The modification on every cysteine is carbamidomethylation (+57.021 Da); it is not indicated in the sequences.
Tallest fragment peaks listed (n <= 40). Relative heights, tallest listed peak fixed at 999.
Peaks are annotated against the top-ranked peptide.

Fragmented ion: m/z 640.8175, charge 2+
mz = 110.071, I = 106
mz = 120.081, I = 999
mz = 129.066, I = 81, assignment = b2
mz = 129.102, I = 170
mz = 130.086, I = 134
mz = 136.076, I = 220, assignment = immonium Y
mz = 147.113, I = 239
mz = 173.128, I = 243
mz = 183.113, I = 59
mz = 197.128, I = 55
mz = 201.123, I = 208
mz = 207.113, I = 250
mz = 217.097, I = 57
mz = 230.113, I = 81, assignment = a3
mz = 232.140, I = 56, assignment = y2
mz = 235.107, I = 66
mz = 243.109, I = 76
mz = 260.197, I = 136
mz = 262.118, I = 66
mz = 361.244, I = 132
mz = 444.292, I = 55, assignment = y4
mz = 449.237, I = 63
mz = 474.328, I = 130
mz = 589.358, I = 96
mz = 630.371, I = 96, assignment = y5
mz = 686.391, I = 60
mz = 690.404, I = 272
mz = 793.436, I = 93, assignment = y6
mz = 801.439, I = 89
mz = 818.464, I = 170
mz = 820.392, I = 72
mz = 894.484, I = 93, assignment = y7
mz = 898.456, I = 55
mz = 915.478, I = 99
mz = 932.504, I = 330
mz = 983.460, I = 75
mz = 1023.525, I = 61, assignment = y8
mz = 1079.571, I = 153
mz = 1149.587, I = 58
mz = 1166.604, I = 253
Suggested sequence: GAEETYWLVGR
Posterior probability: 90%
Alternatives: -
Theoretical neutral mass: 1279.6197 Da; Precursor mass error: +0.6 ppm; Bond coverage: 7 of 10; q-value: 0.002; Taxon: Bos taurus; Stretches of unproven order: G1-A2, L8-V9, G10-R11

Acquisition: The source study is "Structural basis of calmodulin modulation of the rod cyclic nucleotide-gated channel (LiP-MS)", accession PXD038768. In terms of species, the sample is from Bos taurus. Limited proteolysis coupled to mass spectrometry (LiP-MS) was used to map structural changes in the rod cyclic nucleotide-gated channel when it binds calmodulin, directly in native bovine rod outer segment membranes. Membrane suspensions were incubated with increasing amounts of calmodulin (0-3 ug) and briefly digested with proteinase K (LiP), or mock-treated with water as trypsin-only controls, in quadruplicates. The sample: material: rod outer segment membranes. Proteolytic enzyme: trypsin. The instrument in this experiment was Orbitrap Exploris 480; ions were fragmented by HCD.